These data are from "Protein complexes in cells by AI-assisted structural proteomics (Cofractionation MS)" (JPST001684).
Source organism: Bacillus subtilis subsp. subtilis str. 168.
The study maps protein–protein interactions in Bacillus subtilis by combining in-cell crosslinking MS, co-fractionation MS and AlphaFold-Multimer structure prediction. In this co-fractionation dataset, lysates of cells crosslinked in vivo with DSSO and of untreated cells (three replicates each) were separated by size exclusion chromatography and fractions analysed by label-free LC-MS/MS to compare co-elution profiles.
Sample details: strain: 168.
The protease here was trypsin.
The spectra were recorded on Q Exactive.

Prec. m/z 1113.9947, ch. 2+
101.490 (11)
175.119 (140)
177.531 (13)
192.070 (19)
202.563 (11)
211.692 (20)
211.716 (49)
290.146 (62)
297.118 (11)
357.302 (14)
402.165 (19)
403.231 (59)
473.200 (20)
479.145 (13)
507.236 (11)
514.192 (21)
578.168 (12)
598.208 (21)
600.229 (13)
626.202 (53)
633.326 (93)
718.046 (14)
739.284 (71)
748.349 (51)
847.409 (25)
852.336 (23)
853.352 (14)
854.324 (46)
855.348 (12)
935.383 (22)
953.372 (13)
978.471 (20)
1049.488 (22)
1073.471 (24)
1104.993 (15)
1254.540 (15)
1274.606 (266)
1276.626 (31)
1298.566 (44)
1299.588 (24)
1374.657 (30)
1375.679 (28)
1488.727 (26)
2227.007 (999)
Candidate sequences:
1) ASENAEIDVPQAMVDTELDR + an aluminium ion in place of three protons (+23.958 Da) (site open) - probable
Protein's organism: Bacillus subtilis
Peak assignments:
175.119  y(1)
290.146  y(2)
402.165  b(4)
403.231  y(3)
473.200  b(5)
598.208  a(6)
626.202  b(6)
633.326  y(5)
739.284  b(7)
748.349  y(6)
847.409  y(7)
854.324  b(8)
935.383  b(9)-18
953.372  b(9)
978.471  y(8)
1049.488  y(9)
1104.993  prec-18^2
1274.606  y(11)
1488.727  y(13)